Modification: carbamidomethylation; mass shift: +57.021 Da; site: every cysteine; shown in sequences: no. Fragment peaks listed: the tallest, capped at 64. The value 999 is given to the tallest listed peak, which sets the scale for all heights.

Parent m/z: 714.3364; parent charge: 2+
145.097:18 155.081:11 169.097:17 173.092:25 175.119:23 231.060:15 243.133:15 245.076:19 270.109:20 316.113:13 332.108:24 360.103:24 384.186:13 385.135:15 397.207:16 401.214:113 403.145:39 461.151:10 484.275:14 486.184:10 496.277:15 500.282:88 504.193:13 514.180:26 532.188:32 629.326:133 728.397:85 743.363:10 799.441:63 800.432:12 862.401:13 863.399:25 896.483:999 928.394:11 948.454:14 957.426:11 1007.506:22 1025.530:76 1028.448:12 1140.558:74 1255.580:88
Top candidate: ATDDEPAVEVPER
Certainty: 99%
Mods: none | Calculated mass: 1426.6576 Da | Mass error: +0.5 ppm | Share of listed intensity explained: 93% | Bond coverage: 10 of 12 | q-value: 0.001 | Protein's organism: Schaalia odontolytica | Observed mass: 1426.658 Da | Residues the ladder does not order: A1-T2, P11-E12
Peak identities: 145.097 a2, 155.081 b2-H2O, 169.097 internal PA, 173.092 b2, 175.119 y1, 231.060 internal DD, 245.076 internal DE, 270.109 b3-H2O, 332.108 internal TDD, 360.103 internal DDE, 384.186 y3-NH3, 385.135 b4-H2O, 397.207 internal EPAV, 401.214 y3, 403.145 b4, 461.151 internal TDDE, 496.277 internal PAVEV, 500.282 y4, 504.193 a5, 514.180 b5-H2O, 532.188 b5, 629.326 y5, 728.397 y6, 799.441 y7, 896.483 y8, 928.394 b9, 1007.506 y9-H2O, 1025.530 y9, 1140.558 y10, 1255.580 y11

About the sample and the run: Species of origin: Schaalia odontolytica. Sample conditions: material: cell wall; medium: brain heart infusion (BHI) broth; time: 24 h growth; extract: mutanolysin-released cell wall proteins. Peptides were produced with trypsin as the protease. MS/MS acquired on Orbitrap Fusion.